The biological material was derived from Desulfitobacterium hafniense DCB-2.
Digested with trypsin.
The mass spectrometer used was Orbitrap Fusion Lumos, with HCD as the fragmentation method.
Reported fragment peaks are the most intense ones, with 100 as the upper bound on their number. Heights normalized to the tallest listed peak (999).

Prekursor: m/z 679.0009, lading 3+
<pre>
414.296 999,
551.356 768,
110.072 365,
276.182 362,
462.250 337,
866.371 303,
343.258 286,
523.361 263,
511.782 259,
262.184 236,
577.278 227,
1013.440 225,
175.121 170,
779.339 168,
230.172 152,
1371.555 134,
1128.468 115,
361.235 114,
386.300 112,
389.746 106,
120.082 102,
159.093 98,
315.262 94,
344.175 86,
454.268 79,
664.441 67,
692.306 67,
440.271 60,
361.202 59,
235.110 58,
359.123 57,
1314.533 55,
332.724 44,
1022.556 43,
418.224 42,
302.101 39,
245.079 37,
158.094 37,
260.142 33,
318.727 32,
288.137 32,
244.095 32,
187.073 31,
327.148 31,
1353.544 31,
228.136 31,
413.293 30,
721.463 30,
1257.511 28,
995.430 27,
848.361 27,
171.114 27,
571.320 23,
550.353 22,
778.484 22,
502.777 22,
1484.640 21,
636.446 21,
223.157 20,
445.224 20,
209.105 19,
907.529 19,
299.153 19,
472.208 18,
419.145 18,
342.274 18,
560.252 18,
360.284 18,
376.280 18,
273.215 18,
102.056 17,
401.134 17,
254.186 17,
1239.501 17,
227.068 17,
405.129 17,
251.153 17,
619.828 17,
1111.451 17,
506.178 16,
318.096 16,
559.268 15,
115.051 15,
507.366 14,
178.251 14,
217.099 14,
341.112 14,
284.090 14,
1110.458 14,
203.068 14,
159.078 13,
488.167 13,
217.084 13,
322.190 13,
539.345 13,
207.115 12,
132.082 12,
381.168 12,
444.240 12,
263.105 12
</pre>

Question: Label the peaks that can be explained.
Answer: 175.121 is y1 +R, 361.202 is y2 +W, 462.250 is y3 +T, 577.278 is y4 +D, 692.306 is y5 +D, 779.339 is y6 +S, 866.371 is y7 +S, 1013.440 is y8 +F, 1128.468 is y9 +D, 1257.511 is y10 +E, 1314.533 is y11 +G, 1371.555 is y12 +G, 1484.640 is y13 +L, 343.258 is b1 +(+229.16)-L, 414.296 is b2 +A, 551.356 is b3 +H, 276.182 is b3++, 664.441 is b4 +L, 332.724 is b4++, 721.463 is b5 +G, 361.235 is b5++, 778.484 is b6 +G, 389.746 is b6++, 907.529 is b7 +E, 454.268 is b7++, 1022.556 is b8 +D, 511.782 is b8++, 158.094 is y1-NH3, 344.175 is y2-NH3, 444.240 is y3-H2O, 445.224 is y3-NH3, 559.268 is y4-H2O, 560.252 is y4-NH3, 381.168 is y6-H2O++, 848.361 is y7-H2O, 995.430 is y8-H2O, 1110.458 is y9-H2O, 1111.451 is y9-NH3, 1239.501 is y10-H2O, 1353.544 is y12-H2O, 502.777 is b8-H2O++, 619.828 is b10-H2O++, 315.262 is a1, 386.300 is a2, 523.361 is a3, 636.446 is a4, 115.051 is internal GG, 159.078 is internal GE-CO, 171.114 is internal LG, 187.073 is internal GE, 203.068 is internal SD, 207.115 is internal FS-CO, 209.105 is internal AH, 217.084 is internal DT, 217.099 is internal FS-H2O, 223.157 is internal HL-CO, 227.068 is internal ED-H2O, 228.136 is internal LGG, 235.110 is internal FS, 244.095 is internal GGE, 245.079 is internal ED, 251.153 is internal HL, 260.142 is internal TW-CO, 263.105 is internal DF, 284.090 is internal GED-H2O, 288.137 is internal TW, 302.101 is internal GED, 318.096 is internal SDD, 322.190 is internal AHL, 359.123 is internal GGED, 405.129 is internal SSDD, 419.145 is internal SDDT, 102.056 is imm(E), 110.072 is imm(H), 120.082 is imm(F), 159.093 is imm(W), 230.172 is cleaved tag

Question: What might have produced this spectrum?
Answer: (+229.16)-LAHLGGEDFSSDDTWR
Match confidence: confident, 99%
Also possible: none found